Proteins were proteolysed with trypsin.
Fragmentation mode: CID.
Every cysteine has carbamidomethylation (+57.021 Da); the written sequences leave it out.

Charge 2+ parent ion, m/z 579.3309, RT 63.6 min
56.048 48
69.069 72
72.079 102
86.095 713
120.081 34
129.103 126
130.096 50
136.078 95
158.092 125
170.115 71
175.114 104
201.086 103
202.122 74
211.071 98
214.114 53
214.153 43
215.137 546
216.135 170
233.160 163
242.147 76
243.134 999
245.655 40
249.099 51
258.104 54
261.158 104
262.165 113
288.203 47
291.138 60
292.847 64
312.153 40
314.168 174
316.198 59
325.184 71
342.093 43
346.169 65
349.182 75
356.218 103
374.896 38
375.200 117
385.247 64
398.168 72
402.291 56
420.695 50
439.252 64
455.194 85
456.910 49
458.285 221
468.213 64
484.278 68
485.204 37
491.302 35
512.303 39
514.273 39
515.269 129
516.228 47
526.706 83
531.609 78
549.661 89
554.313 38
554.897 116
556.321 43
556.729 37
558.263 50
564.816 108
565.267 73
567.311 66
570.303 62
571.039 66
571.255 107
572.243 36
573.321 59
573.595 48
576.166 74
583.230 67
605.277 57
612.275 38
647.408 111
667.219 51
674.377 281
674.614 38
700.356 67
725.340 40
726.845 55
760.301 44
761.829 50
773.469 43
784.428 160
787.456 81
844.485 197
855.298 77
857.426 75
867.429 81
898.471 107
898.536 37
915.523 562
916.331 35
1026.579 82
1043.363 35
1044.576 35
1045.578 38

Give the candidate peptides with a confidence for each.
LEAGLTDGLIR 99%

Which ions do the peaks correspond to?
- y2, 288.203
- y6, 674.377
- y7, 787.456
- y8, 844.485
- y9, 915.523
- y10, 1044.576
- b2, 243.134
- b3, 314.168
- b5, 484.278
- b7, 700.356
- y1-NH3, 158.092
- y10-NH3++, 514.273
- b6-H2O, 567.311
- a2, 215.137
- AGL internal, 242.147
- Imm-L/I, 86.095
- y10 isotope, 1045.578

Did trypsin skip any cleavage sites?
Count: 0.

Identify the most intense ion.
m/z 243.134 is assigned as b2, that is, the first 2 residues (LE), charge 1+.